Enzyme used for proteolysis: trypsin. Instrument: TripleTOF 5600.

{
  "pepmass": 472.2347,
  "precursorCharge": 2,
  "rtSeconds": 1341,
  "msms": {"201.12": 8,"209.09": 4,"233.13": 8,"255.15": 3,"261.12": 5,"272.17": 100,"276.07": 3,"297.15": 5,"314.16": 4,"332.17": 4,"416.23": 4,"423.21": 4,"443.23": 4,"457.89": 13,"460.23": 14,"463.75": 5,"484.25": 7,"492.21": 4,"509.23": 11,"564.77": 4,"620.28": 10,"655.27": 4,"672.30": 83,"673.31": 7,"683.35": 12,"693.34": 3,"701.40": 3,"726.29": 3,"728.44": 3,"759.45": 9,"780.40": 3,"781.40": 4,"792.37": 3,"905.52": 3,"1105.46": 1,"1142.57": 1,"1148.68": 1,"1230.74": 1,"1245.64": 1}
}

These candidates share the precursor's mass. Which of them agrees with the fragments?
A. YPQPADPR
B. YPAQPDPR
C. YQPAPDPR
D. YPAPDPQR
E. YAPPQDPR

YPAQPDPR (B).

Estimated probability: 98%
Annotation:
- a_2+, 233.13
- y_2-NH3+, 255.15
- b_2+, 261.12
- y_2+, 272.17
- b_4+, 460.23
- y_4+, 484.25
- b_6-NH3+, 655.27
- b_6+, 672.30
- y_6+, 683.35
- y_7+, 780.40